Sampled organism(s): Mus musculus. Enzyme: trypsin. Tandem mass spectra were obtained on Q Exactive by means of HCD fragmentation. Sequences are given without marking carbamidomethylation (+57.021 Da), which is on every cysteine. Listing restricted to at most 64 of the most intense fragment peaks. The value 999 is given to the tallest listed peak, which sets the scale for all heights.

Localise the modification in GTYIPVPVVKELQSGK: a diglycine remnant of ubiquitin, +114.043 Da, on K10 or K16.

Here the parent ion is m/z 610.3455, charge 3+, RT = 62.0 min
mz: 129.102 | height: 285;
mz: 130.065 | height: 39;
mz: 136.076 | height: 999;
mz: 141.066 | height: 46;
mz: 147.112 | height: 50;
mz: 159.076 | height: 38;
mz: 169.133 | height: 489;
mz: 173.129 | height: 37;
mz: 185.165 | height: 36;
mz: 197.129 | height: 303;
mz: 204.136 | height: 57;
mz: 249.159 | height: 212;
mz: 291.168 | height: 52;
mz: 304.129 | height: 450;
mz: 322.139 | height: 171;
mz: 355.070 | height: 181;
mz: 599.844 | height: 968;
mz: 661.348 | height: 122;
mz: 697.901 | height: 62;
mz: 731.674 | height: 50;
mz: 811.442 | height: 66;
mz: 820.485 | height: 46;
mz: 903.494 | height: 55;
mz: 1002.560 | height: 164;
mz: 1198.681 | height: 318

y2 at 204.136, y3 at 291.168 and y6 at 661.348 will fit K10 but will not fit K16. Modification site K10, peptide GTYIPVPVVK[+114.0429]ELQSGK.

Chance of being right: 99%
Peak labels: [(147.112, "y1"), (204.136, "y2"), (291.168, "y3"), (661.348, "y6"), (903.494, "y7"), (1002.560, "y8"), (1198.681, "y10"), (599.844, "y10(2+)"), (697.901, "y12(2+)"), (159.076, "b2"), (322.139, "b3"), (129.102, "y1-H2O"), (141.066, "b2-H2O"), (304.129, "b3-H2O"), (169.133, "PV-CO internal"), (197.129, "PV internal"), (136.076, "imm(Y)")]